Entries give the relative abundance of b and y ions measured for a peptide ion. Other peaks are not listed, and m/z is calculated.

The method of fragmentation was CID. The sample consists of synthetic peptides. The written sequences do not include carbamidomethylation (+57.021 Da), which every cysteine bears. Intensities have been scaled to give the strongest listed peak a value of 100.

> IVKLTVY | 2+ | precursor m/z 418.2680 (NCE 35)
182.081	38	y1
213.160	29	b2
281.150	6	y2
327.731	3	b6++
341.255	1	b3
382.197	2	y3
454.339	2	b4
495.281	4	y4
555.386	5	b5
623.376	100	y5
654.455	59	b6
722.445	10	y6

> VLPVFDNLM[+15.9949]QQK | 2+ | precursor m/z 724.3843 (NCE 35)
550.265	2	y4
556.349	1	b5
618.308	100	y10++
674.850	2	y11++
777.392	2	y6
892.419	4	y7
898.503	1	b8
1039.488	6	y8
1045.539	1	b9
1235.609	3	y10
1301.656	1	b11

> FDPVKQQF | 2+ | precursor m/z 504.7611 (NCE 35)
166.086	11	y1
263.103	12	b2
294.145	3	y2
373.713	100	y6++
422.203	10	y3
431.227	6	y7++
459.224	3	b4
550.298	3	y4
649.367	2	y5
715.377	2	b6
746.420	22	y6
843.436	9	b7

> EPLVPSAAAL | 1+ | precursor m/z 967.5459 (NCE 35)
439.255	4	b4
529.298	100	y6
536.308	1	b5
623.340	2	b6
628.366	9	y7
694.377	11	b7
765.414	24	b8
836.451	33	b9

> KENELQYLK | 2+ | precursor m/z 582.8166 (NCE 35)
258.145	8	b2
260.197	11	y2
372.188	8	b3
397.226	6	y6++
423.260	31	y3
453.222	19	b7++
454.248	3	y7++
501.230	8	b4
509.764	6	b8++
518.769	8	y8++
551.319	42	y4
614.314	8	b5
664.403	31	y5
742.373	31	b6
793.445	11	y6
905.436	42	b7
907.488	64	y7
1018.520	72	b8
1036.531	100	y8

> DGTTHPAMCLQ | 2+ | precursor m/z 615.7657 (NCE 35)
260.160	17	y2
274.103	7	b3
340.654	1	b7++
420.191	25	y3
428.694	2	y7++
479.218	1	y8++
486.189	22	b9++
512.210	17	b5
529.742	4	y9++
542.731	26	b10++
551.232	13	y4
558.252	7	y10++
680.300	13	b7
719.321	20	y6
811.340	47	b8
856.380	6	y7
957.428	5	y8
971.371	42	b9
1084.455	100	b10

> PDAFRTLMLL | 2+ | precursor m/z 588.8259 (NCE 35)
213.087	4	b2
245.186	14	y2
284.124	3	b3
344.674	5	b6++
373.733	2	y6++
376.226	17	y3
401.216	7	b7++
431.193	5	b4
447.267	2	y7++
466.737	36	b8++
489.311	4	y4
523.279	100	b9++
540.299	6	y9++
688.341	3	b6
746.459	3	y6
801.425	20	b7
893.528	2	y7
932.466	34	b8
964.565	5	y8
1045.550	13	b9
1079.592	1	y9

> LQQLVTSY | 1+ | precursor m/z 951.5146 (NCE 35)
370.208	13	b3
469.229	7	y4
483.293	15	b4
582.313	72	y5
683.409	38	b6
710.372	12	y6
770.441	100	b7
838.430	3	y7

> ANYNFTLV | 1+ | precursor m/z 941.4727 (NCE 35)
463.194	3	b4
479.286	2	y4
593.329	12	y5
610.262	24	b5
711.310	24	b6
756.393	3	y6
824.394	100	b7
870.436	2	y7

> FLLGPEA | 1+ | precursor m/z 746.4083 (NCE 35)
316.150	70	y3
373.172	56	y4
374.244	3	b3
431.265	5	b4
486.256	100	y5
528.318	3	b5
599.340	5	y6
657.361	40	b6